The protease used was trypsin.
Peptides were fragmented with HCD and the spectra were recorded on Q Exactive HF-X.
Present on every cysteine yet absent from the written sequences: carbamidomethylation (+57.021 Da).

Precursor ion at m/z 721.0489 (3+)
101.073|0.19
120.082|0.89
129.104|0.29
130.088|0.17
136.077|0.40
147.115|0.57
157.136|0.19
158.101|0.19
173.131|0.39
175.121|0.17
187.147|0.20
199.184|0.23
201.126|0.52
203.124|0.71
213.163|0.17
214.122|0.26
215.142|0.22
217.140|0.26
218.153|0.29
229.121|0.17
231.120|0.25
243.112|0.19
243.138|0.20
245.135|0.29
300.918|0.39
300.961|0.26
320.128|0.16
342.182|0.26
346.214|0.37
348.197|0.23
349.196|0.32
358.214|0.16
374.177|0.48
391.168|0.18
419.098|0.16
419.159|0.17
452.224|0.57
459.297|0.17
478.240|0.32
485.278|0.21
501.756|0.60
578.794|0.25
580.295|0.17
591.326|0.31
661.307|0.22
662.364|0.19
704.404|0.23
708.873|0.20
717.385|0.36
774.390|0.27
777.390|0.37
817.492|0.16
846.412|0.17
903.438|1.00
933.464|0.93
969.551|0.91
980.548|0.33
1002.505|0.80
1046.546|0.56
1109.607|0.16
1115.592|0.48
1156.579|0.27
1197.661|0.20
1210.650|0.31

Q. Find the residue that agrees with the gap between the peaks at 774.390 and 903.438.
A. The distance between the peaks is 129.048, which fits the residue mass of glutamate (E), 129.043.

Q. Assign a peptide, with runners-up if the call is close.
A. M[Oxidation]REDILEVLISEEEIAQK
Certainty: 95%

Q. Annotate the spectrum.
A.
ion	m/z
y1 +K	147.115
y3 +AQ	346.214
y4 +I	459.297
y6 +EE	717.385
y8 +SE	933.464
y9 +I	1046.546
b5	661.307
b6 +L	774.390
b7 +E	903.438
b7^2	452.224
b8 +V	1002.505
b8^2	501.756
b9 +L	1115.592
y1-18	129.104
y1-17	130.088
b10-18	1210.650
imm Q	101.073

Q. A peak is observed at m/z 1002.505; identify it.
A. You are looking at b8 at m/z 1002.505, which corresponds to the first 8 residues (MREDILEV), charge 1+.